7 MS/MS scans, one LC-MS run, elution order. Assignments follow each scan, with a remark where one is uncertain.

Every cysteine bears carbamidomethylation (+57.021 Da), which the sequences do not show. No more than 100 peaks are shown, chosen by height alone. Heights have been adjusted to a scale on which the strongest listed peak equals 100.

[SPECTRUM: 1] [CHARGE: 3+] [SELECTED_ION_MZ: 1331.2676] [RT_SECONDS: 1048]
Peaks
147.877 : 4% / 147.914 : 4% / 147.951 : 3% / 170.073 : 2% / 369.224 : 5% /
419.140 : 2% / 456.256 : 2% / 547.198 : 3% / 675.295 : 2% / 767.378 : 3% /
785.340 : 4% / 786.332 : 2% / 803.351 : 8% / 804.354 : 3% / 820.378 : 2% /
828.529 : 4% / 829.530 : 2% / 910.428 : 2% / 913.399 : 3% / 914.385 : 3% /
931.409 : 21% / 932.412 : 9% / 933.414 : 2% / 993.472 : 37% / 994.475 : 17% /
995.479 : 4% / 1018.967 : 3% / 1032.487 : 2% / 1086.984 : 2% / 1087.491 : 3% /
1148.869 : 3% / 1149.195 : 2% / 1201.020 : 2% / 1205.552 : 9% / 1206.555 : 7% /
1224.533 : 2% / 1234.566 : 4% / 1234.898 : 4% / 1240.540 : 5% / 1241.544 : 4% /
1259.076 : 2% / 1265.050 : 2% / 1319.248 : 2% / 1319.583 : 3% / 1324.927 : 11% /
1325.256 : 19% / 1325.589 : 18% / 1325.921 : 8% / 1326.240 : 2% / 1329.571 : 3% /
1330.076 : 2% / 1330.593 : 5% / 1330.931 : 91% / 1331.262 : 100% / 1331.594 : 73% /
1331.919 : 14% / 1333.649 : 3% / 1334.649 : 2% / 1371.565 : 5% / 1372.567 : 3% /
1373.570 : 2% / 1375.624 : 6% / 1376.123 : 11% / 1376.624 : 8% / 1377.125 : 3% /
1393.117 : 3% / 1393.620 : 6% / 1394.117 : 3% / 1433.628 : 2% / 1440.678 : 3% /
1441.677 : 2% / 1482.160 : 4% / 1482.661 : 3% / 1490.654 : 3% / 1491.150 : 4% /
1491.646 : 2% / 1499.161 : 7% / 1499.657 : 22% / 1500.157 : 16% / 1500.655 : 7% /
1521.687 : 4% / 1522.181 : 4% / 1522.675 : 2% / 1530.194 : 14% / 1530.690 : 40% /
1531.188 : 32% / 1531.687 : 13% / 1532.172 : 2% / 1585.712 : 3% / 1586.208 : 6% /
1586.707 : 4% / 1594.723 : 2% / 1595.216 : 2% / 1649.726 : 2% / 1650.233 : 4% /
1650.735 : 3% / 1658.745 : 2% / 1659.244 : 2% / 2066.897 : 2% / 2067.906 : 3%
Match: SSDEQKQQPPN[+0.9840]SFSQQHSETQGAEKPDPESSHSPPR as its M+2 isotope
How sure: 90%
Peak labels:
m/z 369.224: y3
m/z 456.256: y4
m/z 767.378: y7
m/z 993.472: y9
m/z 1205.552: y11
m/z 1333.649: y12
m/z 910.428: y17(2+)
m/z 1375.624: y25(2+)
m/z 1530.194: y28(2+)
m/z 419.140: b4
m/z 547.198: b5
m/z 675.295: b6
m/z 803.351: b7
m/z 931.409: b8
m/z 1240.540: b11
m/z 1393.117: b25(2+)
m/z 1499.161: b27(2+)
m/z 1521.687: y28-NH3(2+)
m/z 1585.712: y29-NH3(2+)
m/z 1649.726: y30-NH3(2+)
m/z 785.340: b7-H2O
m/z 786.332: b7-NH3
m/z 913.399: b8-H2O
m/z 914.385: b8-NH3
m/z 1490.654: b27-NH3(2+)
m/z 1324.927: prec-NH3(3+)
m/z 1330.593: prec(3+)
m/z 804.354: b7 M+1
m/z 932.412: b8 M+1
m/z 933.414: b8 M+2
m/z 994.475: y9 M+1
m/z 995.479: y9 M+2
m/z 1206.555: y11 M+1
m/z 1241.544: b11 M+1
m/z 1325.256: prec-NH3(3+) M+1
m/z 1325.589: prec-NH3(3+) M+2
m/z 1325.921: prec-NH3(3+) M+3
m/z 1330.931: prec(3+) M+1
m/z 1331.262: prec(3+) M+2
m/z 1331.594: prec(3+) M+3
m/z 1334.649: y12 M+1
m/z 1376.123: y25(2+) M+1
m/z 1376.624: y25(2+) M+2
m/z 1377.125: y25(2+) M+3
m/z 1393.620: b25(2+) M+1
m/z 1394.117: b25(2+) M+2
m/z 1491.150: b27-NH3(2+) M+1
m/z 1491.646: b27-NH3(2+) M+2
m/z 1499.657: b27(2+) M+1
m/z 1500.157: b27(2+) M+2
m/z 1500.655: b27(2+) M+3
m/z 1522.181: y28-NH3(2+) M+1
m/z 1522.675: y28-NH3(2+) M+2
m/z 1530.690: y28(2+) M+1
m/z 1531.188: y28(2+) M+2
m/z 1531.687: y28(2+) M+3
m/z 1586.208: y29-NH3(2+) M+1
m/z 1586.707: y29-NH3(2+) M+2
m/z 1650.233: y30-NH3(2+) M+1
m/z 1650.735: y30-NH3(2+) M+2

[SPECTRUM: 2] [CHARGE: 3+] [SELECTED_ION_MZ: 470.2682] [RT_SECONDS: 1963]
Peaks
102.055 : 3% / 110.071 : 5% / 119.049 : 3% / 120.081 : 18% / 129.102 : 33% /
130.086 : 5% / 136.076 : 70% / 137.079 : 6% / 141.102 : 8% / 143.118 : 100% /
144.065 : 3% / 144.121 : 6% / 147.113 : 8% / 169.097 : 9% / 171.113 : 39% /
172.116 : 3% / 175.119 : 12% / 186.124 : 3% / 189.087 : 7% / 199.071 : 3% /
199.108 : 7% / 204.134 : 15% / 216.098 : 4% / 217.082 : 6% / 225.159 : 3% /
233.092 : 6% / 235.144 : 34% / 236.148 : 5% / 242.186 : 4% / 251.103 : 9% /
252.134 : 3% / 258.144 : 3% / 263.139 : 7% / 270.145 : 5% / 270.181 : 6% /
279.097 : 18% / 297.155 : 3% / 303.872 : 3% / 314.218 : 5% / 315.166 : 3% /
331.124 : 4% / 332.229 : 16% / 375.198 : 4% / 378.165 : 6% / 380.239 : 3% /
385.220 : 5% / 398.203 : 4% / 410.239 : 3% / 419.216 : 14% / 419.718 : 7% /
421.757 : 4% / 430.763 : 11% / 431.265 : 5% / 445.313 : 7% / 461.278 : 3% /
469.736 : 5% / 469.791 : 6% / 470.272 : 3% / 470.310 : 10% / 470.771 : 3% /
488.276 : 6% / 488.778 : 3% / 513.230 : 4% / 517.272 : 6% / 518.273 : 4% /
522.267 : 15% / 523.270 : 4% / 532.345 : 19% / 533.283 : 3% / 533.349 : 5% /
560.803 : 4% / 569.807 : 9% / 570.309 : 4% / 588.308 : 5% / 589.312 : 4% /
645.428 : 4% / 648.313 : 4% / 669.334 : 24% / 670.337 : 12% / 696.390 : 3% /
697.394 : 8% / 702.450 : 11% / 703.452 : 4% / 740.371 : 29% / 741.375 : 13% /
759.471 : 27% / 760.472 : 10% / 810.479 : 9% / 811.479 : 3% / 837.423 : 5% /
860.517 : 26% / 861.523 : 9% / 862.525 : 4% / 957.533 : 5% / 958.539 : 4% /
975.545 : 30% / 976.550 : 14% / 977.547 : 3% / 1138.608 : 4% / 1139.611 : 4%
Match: GIVYDTGGLSIKGK as its M+1 isotope
How sure: 99%
Peak labels:
m/z 147.113: y1
m/z 204.134: y2
m/z 332.229: y3
m/z 445.313: y4
m/z 532.345: y5
m/z 645.428: y6
m/z 702.450: y7
m/z 759.471: y8
m/z 380.239: y8(2+)
m/z 860.517: y9
m/z 430.763: y9(2+)
m/z 975.545: y10
m/z 488.276: y10(2+)
m/z 1138.608: y11
m/z 569.807: y11(2+)
m/z 171.113: b2
m/z 270.181: b3
m/z 129.102: y1-H2O
m/z 130.086: y1-NH3
m/z 186.124: y2-H2O
m/z 314.218: y3-H2O
m/z 421.757: y9-H2O(2+)
m/z 957.533: y10-H2O
m/z 560.803: y11-H2O(2+)
m/z 143.118: a2
m/z 242.186: a3
m/z 189.087: internal DT-CO
m/z 199.071: internal DT-H2O
m/z 216.098: internal TGG
m/z 217.082: internal DT
m/z 235.144: internal VY-CO
m/z 251.103: internal YD-CO
m/z 258.144: internal GLS
m/z 263.139: internal VY
m/z 279.097: internal YD
m/z 315.166: internal GGLS
m/z 331.124: internal DTGG
m/z 378.165: internal VYD
m/z 136.076: immonium Y
m/z 137.079: immonium Y M+1
m/z 144.121: a2 M+1
m/z 172.116: b2 M+1
m/z 236.148: internal VY-CO M+1
m/z 431.265: y9(2+) M+1
m/z 488.778: y10(2+) M+1
m/z 533.349: y5 M+1
m/z 570.309: y11(2+) M+1
m/z 703.452: y7 M+1
m/z 760.472: y8 M+1
m/z 861.523: y9 M+1
m/z 862.525: y9 M+2
m/z 958.539: y10-H2O M+1
m/z 976.550: y10 M+1
m/z 977.547: y10 M+2
m/z 1139.611: y11 M+1

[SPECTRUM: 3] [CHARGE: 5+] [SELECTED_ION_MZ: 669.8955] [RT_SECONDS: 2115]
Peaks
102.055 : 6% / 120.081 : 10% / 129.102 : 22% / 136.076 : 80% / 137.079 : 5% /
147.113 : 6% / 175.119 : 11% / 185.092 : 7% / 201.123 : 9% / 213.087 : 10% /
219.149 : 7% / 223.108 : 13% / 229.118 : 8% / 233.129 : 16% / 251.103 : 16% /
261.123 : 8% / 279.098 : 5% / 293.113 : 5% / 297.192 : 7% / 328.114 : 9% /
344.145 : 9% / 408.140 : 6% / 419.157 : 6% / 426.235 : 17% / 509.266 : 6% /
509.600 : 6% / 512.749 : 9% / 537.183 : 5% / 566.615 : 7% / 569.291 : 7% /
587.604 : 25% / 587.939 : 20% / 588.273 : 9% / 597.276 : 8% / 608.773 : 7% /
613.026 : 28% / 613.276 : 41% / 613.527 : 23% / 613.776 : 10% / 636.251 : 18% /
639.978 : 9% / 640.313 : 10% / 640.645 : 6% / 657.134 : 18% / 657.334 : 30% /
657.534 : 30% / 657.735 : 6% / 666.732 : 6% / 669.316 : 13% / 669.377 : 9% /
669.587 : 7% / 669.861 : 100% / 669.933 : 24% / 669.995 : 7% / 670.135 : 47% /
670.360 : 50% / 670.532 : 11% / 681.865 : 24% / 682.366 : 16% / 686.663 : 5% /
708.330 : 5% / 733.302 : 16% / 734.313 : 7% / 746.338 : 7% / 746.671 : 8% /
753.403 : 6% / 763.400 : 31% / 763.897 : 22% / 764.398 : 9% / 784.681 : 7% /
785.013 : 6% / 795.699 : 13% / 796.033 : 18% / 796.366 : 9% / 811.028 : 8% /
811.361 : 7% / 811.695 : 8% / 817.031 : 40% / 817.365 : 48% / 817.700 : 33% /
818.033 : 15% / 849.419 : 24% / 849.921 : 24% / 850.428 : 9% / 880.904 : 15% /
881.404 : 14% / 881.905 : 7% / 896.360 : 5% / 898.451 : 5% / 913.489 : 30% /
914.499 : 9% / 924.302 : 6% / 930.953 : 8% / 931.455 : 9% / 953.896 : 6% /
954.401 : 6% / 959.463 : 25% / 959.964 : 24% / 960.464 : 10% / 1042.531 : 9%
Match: VEDYEPYPDDGM[+15.9949]GYGDYPKLPDRSQHER as its M+1 isotope
How sure: 95%
Peak labels:
m/z 175.119: y1
m/z 512.749: y8(2+)
m/z 569.291: y9(2+)
m/z 681.865: y11(2+)
m/z 763.400: y12(2+)
m/z 509.266: y12(3+)
m/z 849.419: y14(2+)
m/z 566.615: y14(3+)
m/z 930.953: y15(2+)
m/z 959.463: y16(2+)
m/z 639.978: y16(3+)
m/z 746.338: y19(3+)
m/z 784.681: y20(3+)
m/z 817.031: y21(3+)
m/z 229.118: b2
m/z 344.145: b3
m/z 636.251: b5
m/z 733.302: b6
m/z 896.360: b7
m/z 201.123: a2
m/z 328.114: internal PDD
m/z 408.140: internal EDY
m/z 537.183: internal EDYE
m/z 102.055: immonium E
m/z 136.076: immonium Y
m/z 137.079: immonium Y M+1
m/z 509.600: y12(3+) M+1
m/z 640.313: y16(3+) M+1
m/z 640.645: y16(3+) M+2
m/z 682.366: y11(2+) M+1
m/z 746.671: y19(3+) M+1
m/z 763.897: y12(2+) M+1
m/z 764.398: y12(2+) M+2
m/z 785.013: y20(3+) M+1
m/z 817.365: y21(3+) M+1
m/z 817.700: y21(3+) M+2
m/z 818.033: y21(3+) M+3
m/z 849.921: y14(2+) M+1
m/z 850.428: y14(2+) M+2
m/z 931.455: y15(2+) M+1
m/z 959.964: y16(2+) M+1
m/z 960.464: y16(2+) M+2

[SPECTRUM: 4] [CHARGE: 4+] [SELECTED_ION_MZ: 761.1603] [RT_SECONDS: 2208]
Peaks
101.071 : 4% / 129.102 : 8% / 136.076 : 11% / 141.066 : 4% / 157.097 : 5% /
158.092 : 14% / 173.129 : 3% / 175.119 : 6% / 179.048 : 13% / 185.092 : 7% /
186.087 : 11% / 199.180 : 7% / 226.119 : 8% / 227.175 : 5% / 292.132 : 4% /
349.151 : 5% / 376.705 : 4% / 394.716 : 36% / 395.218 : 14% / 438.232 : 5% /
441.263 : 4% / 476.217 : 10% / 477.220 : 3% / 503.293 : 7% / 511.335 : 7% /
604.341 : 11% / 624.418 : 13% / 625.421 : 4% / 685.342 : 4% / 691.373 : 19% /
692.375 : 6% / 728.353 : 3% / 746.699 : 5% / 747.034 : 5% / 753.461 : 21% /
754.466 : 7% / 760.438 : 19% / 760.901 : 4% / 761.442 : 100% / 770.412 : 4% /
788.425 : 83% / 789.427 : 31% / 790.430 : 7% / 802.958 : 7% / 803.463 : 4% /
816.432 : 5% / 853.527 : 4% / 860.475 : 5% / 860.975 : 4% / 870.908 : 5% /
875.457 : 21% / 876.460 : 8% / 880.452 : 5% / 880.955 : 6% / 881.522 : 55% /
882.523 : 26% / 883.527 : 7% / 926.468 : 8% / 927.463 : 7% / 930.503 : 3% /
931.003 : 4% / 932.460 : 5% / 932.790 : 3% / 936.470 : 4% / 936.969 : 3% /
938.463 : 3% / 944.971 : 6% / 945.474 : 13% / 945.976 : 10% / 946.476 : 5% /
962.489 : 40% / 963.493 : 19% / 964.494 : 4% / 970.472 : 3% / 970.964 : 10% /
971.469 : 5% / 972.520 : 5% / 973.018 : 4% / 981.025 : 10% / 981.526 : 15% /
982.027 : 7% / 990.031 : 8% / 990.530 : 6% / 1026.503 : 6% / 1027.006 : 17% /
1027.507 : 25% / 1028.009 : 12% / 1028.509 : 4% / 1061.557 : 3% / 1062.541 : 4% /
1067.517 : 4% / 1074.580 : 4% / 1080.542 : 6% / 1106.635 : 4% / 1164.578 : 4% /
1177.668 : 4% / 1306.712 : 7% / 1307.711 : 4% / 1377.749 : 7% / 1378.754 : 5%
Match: LRQLLEQPQAEAKVN[+0.9840]GTTVSSPSTSLQR as its M+2 isotope
How sure: 90%
Peak labels:
m/z 175.119: y1
m/z 503.293: y4
m/z 604.341: y5
m/z 691.373: y6
m/z 788.425: y7
m/z 394.716: y7(2+)
m/z 875.457: y8
m/z 438.232: y8(2+)
m/z 962.489: y9
m/z 1061.557: y10
m/z 511.335: b4
m/z 624.418: b5
m/z 753.461: b6
m/z 881.522: b7
m/z 441.263: b7(2+)
m/z 1106.635: b9
m/z 1177.668: b10
m/z 1306.712: b11
m/z 1377.749: b12
m/z 802.958: b14(2+)
m/z 860.475: b15(2+)
m/z 990.031: b18(2+)
m/z 158.092: y1-NH3
m/z 770.412: y7-H2O
m/z 930.503: b17-H2O(2+)
m/z 981.025: b18-H2O(2+)
m/z 981.526: b18-NH3(2+)
m/z 853.527: a7
m/z 157.097: internal SP-CO
m/z 185.092: internal SP
m/z 199.180: internal LL-CO
m/z 226.119: internal QP
m/z 227.175: internal LL
m/z 101.071: immonium Q
m/z 395.218: y7(2+) M+1
m/z 625.421: b5 M+1
m/z 692.375: y6 M+1
m/z 754.466: b6 M+1
m/z 789.427: y7 M+1
m/z 790.430: y7 M+2
m/z 803.463: b14(2+) M+1
m/z 860.975: b15(2+) M+1
m/z 876.460: y8 M+1
m/z 882.523: b7 M+1
m/z 883.527: b7 M+2
m/z 931.003: b17-H2O(2+) M+1
m/z 963.493: y9 M+1
m/z 964.494: y9 M+2
m/z 982.027: b18-NH3(2+) M+1
m/z 990.530: b18(2+) M+1
m/z 1307.711: b11 M+1
m/z 1378.754: b12 M+1

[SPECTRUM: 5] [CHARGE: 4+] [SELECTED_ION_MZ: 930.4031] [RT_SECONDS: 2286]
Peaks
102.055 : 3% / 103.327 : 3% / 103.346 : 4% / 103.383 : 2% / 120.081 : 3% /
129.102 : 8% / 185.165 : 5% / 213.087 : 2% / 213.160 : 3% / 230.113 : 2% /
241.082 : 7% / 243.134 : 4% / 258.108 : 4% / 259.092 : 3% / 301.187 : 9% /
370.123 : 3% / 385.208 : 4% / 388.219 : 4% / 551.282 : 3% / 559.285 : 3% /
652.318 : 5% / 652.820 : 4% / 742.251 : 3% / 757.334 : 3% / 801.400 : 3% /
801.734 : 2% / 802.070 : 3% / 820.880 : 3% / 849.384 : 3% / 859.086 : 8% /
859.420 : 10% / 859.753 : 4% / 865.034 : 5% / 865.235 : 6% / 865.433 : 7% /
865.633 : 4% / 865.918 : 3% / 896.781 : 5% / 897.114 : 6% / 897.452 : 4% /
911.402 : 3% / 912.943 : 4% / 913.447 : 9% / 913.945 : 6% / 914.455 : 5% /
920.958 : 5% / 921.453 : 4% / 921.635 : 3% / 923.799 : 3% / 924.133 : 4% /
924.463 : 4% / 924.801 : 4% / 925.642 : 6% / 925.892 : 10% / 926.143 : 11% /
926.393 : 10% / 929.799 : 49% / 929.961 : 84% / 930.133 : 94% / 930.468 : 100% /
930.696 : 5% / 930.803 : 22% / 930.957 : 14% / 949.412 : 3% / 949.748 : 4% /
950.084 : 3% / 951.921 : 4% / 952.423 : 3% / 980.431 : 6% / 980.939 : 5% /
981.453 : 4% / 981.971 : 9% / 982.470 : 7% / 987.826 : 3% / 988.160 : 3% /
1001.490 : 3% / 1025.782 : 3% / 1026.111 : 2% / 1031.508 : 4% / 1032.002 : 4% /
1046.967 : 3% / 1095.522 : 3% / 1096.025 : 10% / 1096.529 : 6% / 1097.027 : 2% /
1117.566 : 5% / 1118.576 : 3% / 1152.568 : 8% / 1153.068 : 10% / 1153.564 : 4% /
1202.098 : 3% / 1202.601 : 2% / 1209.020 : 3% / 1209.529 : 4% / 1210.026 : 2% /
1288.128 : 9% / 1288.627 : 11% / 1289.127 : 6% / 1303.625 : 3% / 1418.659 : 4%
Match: QEEEQDLDGEKGPSSEGPEEEDGEGFSFKYSPGK as its M+1 isotope
How sure: 99%
Peak labels:
m/z 301.187: y3
m/z 388.219: y4
m/z 551.282: y5
m/z 1117.566: y10
m/z 559.285: y10(2+)
m/z 1303.625: y12
m/z 652.318: y12(2+)
m/z 1418.659: y13
m/z 951.921: y17(2+)
m/z 980.431: y18(2+)
m/z 1209.020: y23(2+)
m/z 949.412: y27(3+)
m/z 258.108: b2
m/z 129.102: y1-H2O
m/z 241.082: b2-NH3
m/z 370.123: b3-NH3
m/z 742.251: b6-NH3
m/z 230.113: a2
m/z 925.642: prec-H2O(4+)
m/z 925.892: prec-NH3(4+)
m/z 102.055: immonium E
m/z 120.081: immonium F
m/z 652.820: y12(2+) M+1
m/z 926.143: prec-NH3(4+) M+1
m/z 926.393: prec-NH3(4+) M+2
m/z 949.748: y27(3+) M+1
m/z 950.084: y27(3+) M+2
m/z 952.423: y17(2+) M+1
m/z 980.939: y18(2+) M+1
m/z 1118.576: y10 M+1
m/z 1209.529: y23(2+) M+1
m/z 1210.026: y23(2+) M+2

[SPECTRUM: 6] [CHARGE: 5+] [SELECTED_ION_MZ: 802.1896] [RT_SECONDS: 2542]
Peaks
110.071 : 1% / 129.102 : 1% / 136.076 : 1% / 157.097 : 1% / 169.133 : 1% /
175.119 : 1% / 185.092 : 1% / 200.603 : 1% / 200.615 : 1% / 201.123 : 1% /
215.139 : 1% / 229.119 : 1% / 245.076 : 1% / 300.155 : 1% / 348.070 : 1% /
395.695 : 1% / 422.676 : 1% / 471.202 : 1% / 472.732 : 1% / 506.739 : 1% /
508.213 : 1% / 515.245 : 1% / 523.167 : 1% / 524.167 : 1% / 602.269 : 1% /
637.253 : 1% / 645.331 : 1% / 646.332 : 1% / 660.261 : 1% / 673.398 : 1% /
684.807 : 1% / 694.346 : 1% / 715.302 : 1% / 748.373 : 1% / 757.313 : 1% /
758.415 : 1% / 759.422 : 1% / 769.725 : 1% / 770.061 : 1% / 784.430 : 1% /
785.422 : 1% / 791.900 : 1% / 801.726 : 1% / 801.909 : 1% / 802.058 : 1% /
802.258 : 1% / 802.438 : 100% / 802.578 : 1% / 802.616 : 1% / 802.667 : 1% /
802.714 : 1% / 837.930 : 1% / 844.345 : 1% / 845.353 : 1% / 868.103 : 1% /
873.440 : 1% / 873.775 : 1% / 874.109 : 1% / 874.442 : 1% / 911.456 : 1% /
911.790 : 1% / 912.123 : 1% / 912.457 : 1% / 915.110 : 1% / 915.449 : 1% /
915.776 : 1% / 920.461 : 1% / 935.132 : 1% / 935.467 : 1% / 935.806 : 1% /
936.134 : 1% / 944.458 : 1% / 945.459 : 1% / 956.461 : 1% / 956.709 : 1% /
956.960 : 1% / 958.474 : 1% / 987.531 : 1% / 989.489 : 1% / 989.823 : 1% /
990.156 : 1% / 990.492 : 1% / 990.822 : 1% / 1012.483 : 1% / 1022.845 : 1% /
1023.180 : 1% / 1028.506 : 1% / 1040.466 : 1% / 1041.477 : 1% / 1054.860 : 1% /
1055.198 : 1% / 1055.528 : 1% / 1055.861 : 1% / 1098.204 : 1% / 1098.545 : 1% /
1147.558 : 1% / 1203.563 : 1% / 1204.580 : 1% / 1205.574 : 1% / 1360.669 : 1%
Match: SPTEYHEPVYANPFYRPTTPQRETVTPGPNFQER as its M+1 isotope
How sure: 80%
Could also be: SPTEYHEPVYANPFYRPTTPQ[+0.9840]RETVTPGPNFQER [5%]
Peak labels (first sequence):
m/z 175.119: y1
m/z 395.695: y6(2+)
m/z 944.458: y8
m/z 472.732: y8(2+)
m/z 873.440: y22(3+)
m/z 911.456: y23(3+)
m/z 935.132: y24(3+)
m/z 989.489: y25(3+)
m/z 1054.860: y27(3+)
m/z 185.092: b2
m/z 715.302: b6
m/z 844.345: b7
m/z 422.676: b7(2+)
m/z 471.202: b8(2+)
m/z 1040.466: b9
m/z 602.269: b10(2+)
m/z 157.097: a2
m/z 300.155: internal PTT
m/z 757.313: internal PTEYHE
m/z 110.071: immonium H
m/z 136.076: immonium Y
m/z 845.353: b7 M+1
m/z 873.775: y22(3+) M+1
m/z 874.109: y22(3+) M+2
m/z 874.442: y22(3+) M+3
m/z 911.790: y23(3+) M+1
m/z 912.123: y23(3+) M+2
m/z 912.457: y23(3+) M+3
m/z 935.467: y24(3+) M+1
m/z 935.806: y24(3+) M+2
m/z 936.134: y24(3+) M+3
m/z 945.459: y8 M+1
m/z 989.823: y25(3+) M+1
m/z 990.156: y25(3+) M+2
m/z 990.492: y25(3+) M+3
m/z 1041.477: b9 M+1
m/z 1055.198: y27(3+) M+1
m/z 1055.528: y27(3+) M+2
m/z 1055.861: y27(3+) M+3

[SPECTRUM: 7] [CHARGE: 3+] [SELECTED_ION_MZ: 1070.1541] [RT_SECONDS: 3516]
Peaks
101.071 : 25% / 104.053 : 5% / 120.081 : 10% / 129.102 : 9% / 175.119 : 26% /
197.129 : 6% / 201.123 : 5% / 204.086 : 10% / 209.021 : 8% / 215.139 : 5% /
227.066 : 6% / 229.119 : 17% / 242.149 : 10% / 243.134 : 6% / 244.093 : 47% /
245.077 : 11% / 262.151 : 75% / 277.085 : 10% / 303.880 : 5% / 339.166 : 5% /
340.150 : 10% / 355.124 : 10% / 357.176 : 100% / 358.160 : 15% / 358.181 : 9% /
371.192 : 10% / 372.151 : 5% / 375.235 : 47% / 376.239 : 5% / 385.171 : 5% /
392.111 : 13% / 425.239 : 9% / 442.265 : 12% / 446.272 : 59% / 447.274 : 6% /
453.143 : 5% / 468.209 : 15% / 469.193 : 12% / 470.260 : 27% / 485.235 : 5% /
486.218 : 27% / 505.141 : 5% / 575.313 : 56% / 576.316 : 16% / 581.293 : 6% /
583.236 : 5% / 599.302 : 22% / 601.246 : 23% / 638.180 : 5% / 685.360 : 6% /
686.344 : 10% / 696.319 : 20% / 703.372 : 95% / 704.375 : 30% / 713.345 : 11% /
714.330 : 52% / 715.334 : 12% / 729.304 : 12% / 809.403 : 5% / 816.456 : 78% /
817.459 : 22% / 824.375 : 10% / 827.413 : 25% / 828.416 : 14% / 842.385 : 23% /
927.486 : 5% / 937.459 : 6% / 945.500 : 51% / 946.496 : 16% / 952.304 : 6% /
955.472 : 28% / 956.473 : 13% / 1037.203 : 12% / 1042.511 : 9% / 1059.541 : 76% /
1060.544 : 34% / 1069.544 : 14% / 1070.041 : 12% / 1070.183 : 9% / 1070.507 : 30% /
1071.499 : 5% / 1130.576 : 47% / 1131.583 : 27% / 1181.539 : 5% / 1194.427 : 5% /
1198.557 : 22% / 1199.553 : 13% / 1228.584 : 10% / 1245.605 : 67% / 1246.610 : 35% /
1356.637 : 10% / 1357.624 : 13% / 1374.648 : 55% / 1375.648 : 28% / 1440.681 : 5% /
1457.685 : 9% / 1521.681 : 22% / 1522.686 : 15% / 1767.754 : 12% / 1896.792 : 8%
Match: IDQIEDLQDQLEDMM[+15.9949]EDANEIQEALSR as its M+1 isotope
How sure: 98%
Peak labels:
m/z 175.119: y1
m/z 262.151: y2
m/z 375.235: y3
m/z 446.272: y4
m/z 575.313: y5
m/z 703.372: y6
m/z 816.456: y7
m/z 945.500: y8
m/z 1059.541: y9
m/z 1130.576: y10
m/z 1245.605: y11
m/z 1374.648: y12
m/z 1521.681: y13
m/z 1767.754: y15
m/z 1896.792: y16
m/z 229.119: b2
m/z 357.176: b3
m/z 470.260: b4
m/z 599.302: b5
m/z 714.330: b6
m/z 827.413: b7
m/z 955.472: b8
m/z 1198.557: b10
m/z 1440.681: b12
m/z 685.360: y6-H2O
m/z 686.344: y6-NH3
m/z 927.486: y8-H2O
m/z 1042.511: y9-NH3
m/z 1228.584: y11-NH3
m/z 1356.637: y12-H2O
m/z 1357.624: y12-NH3
m/z 1457.685: y13-CH4SO
m/z 339.166: b3-H2O
m/z 340.150: b3-NH3
m/z 581.293: b5-H2O
m/z 696.319: b6-H2O
m/z 809.403: b7-H2O
m/z 937.459: b8-H2O
m/z 1181.539: b10-NH3
m/z 201.123: a2
m/z 442.265: a4
m/z 215.139: internal IE-CO
m/z 227.066: internal ED-H2O
m/z 242.149: internal QI
m/z 243.134: internal IE
m/z 244.093: internal DQ
m/z 245.077: internal ED
m/z 277.085: internal M[+15.9949]E
m/z 358.160: internal IED
m/z 371.192: internal QIE
m/z 372.151: internal QDQ
m/z 392.111: internal M[+15.9949]ED
m/z 485.235: internal LQDQ
m/z 486.218: internal DQIE
m/z 101.071: immonium Q
m/z 104.053: immonium M
m/z 358.181: b3 M+1
m/z 376.239: y3 M+1
m/z 447.274: y4 M+1
m/z 576.316: y5 M+1
m/z 704.375: y6 M+1
m/z 715.334: b6 M+1
m/z 817.459: y7 M+1
m/z 828.416: b7 M+1
m/z 946.496: y8 M+1
m/z 956.473: b8 M+1
m/z 1060.544: y9 M+1
m/z 1131.583: y10 M+1
m/z 1199.553: b10 M+1
m/z 1246.610: y11 M+1
m/z 1375.648: y12 M+1
m/z 1522.686: y13 M+1

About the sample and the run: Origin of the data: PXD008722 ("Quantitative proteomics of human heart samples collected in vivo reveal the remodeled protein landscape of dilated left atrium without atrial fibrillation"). Sample source (organism): Homo sapiens. Experimental condition: material: right atrium biopsy; clinical group: mitral valve regurgitation; fraction: 10. Digested with trypsin. The instrument was Q Exactive, and the fragmentation method was HCD.